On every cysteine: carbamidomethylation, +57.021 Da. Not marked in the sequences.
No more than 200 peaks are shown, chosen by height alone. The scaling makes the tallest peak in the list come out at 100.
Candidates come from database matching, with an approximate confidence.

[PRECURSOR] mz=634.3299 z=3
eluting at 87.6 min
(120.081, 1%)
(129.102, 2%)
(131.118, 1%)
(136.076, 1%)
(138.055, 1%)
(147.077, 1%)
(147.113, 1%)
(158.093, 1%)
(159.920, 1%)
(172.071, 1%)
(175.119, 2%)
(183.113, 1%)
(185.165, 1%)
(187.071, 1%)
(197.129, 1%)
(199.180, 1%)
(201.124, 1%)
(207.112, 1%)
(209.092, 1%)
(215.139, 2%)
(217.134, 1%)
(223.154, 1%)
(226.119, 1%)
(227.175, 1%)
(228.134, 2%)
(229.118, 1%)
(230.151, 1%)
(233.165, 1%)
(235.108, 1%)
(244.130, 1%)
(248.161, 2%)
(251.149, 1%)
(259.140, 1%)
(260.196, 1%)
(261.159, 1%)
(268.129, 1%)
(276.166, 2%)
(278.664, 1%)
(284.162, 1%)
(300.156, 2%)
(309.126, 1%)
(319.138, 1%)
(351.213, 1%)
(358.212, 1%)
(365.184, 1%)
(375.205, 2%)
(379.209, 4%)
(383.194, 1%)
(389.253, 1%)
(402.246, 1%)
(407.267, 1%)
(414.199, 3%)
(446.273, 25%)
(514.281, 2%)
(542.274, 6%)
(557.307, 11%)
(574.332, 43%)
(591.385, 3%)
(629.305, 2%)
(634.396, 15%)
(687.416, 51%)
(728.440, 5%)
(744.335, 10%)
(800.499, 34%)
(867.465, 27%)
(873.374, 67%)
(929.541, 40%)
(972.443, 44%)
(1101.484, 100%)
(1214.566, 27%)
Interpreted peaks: 175.12 is y1 | 276.17 is y2 | 389.25 is y3 | 446.27 is y4 | 574.33 is y5 | 687.42 is y6 | 800.50 is y7 | 929.54 is y8 | 379.21 is b4 | 542.27 is b5 | 629.31 is b6 | 744.34 is b7 | 873.37 is b8 | 972.44 is b9 | 1101.48 is b10 | 1214.57 is b11 | 158.09 is y1-NH3 | 259.14 is y2-NH3 | 557.31 is y5-NH3 | 278.66 is y5-H2O²⁺ | 351.21 is a4 | 514.28 is a5 | 197.13 is internal LT-H2O | 199.18 is internal II-CO | 201.12 is internal EV-CO | 215.14 is internal LT | 223.15 is internal LH-CO | 227.18 is internal II | 229.12 is internal EV | 251.15 is internal LH | 136.08 is Y immonium
Proposed peptide: GALHYSDEVEIIQGLTR (0.99)
Modified residues: none; Precursor mass error: -0.6 ppm; Bonds covered: 13 of 16; Precursor neutral mass: 1899.968 Da; Specificity: one end was not made by the enzyme; Order not shown by the fragments: G1-H4

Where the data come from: The sample is from Homo sapiens. Recorded for this sample: clinical group: ovarian cancer metastasis; extract: ECM enrichment, urea solubilization, trypsin digest. Peptides were generated by digestion with trypsin. MS used: Q Exactive.